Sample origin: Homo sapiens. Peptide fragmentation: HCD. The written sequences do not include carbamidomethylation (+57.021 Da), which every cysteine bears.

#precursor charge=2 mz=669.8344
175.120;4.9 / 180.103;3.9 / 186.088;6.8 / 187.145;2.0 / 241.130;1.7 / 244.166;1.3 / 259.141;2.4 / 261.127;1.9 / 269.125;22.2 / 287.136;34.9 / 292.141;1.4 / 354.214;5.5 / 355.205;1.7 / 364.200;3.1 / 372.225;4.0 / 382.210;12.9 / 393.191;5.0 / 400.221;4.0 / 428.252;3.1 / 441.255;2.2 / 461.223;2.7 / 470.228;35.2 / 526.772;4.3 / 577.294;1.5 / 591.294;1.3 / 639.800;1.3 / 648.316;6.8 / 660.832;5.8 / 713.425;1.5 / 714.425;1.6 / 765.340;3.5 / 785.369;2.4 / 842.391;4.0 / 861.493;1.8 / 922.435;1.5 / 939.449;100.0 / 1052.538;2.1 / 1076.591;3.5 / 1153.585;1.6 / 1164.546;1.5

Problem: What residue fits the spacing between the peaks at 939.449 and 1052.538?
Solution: The gap equals 113.089 and corresponds to leucine or isoleucine (L/I), which has a residue mass of 113.084.

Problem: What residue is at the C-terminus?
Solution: R = arginine.

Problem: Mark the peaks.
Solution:
y9: 939.449
y9 2+: 470.228
b3: 287.136
b3-H2O: 269.125
b4-H2O: 382.210
b2: 186.088
y6: 648.316
p-H2O 2+: 660.832
y7 2+: 393.191
y1: 175.120
y10 2+: 526.772
b4: 400.221
y8: 842.391
a4: 372.225
y9-H2O 2+: 461.223
y7: 785.369
a3: 259.141
y10: 1052.538
y11: 1153.585
b12: 1164.546
y11 2+: 577.294
int PGH: 292.141
y5: 591.294

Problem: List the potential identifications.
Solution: ANTIPGHGGIMDR (confidence 99%)

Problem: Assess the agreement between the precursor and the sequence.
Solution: Against the calculated m/z of 669.8328, the error is +2.4 ppm.

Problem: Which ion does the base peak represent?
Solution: The ion observed at m/z 939.449 is y9. It represents the last 9 residues (PGHGGIMDR), charge 1+.

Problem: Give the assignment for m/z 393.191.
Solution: m/z 393.191 is y7 2+: the last 7 residues (HGGIMDR), charge 2+.